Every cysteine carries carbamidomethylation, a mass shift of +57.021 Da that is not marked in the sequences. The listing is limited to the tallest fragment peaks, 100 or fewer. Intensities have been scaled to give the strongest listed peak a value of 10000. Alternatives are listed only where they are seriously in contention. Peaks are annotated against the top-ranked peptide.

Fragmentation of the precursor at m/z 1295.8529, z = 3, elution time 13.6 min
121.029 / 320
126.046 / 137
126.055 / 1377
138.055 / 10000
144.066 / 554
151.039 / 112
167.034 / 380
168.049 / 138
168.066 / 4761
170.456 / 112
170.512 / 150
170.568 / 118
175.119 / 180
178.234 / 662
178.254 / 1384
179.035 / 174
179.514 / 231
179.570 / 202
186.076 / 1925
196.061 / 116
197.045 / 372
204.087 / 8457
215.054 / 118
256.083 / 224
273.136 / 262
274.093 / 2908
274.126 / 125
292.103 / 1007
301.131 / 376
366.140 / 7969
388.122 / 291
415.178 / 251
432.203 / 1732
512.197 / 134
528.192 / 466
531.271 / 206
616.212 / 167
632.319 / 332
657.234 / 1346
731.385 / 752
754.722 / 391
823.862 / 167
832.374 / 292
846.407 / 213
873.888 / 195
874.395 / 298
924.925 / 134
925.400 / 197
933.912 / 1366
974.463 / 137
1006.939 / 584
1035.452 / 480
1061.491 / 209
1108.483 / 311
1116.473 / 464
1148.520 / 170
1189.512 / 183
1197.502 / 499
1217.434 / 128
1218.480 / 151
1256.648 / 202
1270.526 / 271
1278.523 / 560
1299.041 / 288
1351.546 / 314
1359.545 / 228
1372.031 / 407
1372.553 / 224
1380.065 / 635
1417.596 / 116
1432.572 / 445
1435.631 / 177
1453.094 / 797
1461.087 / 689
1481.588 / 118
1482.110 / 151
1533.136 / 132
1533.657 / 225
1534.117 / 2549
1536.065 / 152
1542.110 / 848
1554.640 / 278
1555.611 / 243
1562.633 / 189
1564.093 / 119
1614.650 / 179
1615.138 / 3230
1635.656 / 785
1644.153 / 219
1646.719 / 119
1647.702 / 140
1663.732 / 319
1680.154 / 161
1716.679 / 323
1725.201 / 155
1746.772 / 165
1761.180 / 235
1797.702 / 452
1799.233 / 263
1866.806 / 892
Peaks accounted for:
175.12,y1 +R
432.20,y3 +PC
531.27,y4 +V
632.32,y5 +T
731.39,y6 +V
846.41,y7 +D
974.46,y8 +Q
1061.49,y9 +S
1148.52,y10 +S
301.13,b2 +HY
415.18,y3-NH3
1116.47,b10-NH3
273.14,a2
138.06,HexNAc fragment oxonium
144.07,HexNAc fragment oxonium
168.07,HexNAc-2H2O oxonium
186.08,HexNAc-H2O oxonium
204.09,HexNAc oxonium
274.09,NeuAc-H2O oxonium
292.10,NeuAc oxonium
366.14,HexHexNAc oxonium
512.20,HexHexNAcFuc oxonium
528.19,Hex2HexNAc oxonium
657.23,HexHexNAcNeuAc oxonium
832.37,Y0(2+)
933.91,Y1(2+)
1006.94,Y1+Fuc(2+)
1035.45,Y2(2+)
1108.48,Y2+Fuc(2+)
1197.50,Y4(2+)
1278.52,Y5(2+)
1663.73,Y0
1866.81,Y1
Suggested sequence: HYTN[Glycan:HexNAc4Hex6Fuc1NeuAc1]SSQDVTVPCR
Confidence: very likely, 90%
PTMs: an N-glycan of composition HexNAc4Hex6Fuc1NeuAc1 on N4; Elemental formula: C153H245N27O87S; Explained intensity: 67%; Backbone bonds with an ion: 10 of 13; Measured neutral mass: 3884.537 Da; Stretches of unproven order: H1-Y2, T3-N4, P12-C13

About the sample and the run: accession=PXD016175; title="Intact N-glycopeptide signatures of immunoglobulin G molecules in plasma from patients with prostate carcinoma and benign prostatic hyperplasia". Organism(s): Homo sapiens. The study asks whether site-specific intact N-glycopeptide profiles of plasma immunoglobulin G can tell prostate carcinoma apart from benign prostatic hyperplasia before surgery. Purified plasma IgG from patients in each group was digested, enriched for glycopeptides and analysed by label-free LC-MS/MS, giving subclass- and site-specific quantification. Conditions of this sample: material: blood plasma, purified IgG; clinical group: prostate carcinoma; extract: HILIC N-glycopeptide enrichment. Peptides were generated by digestion with trypsin. How were the spectra acquired? On Orbitrap Fusion Lumos, using HCD.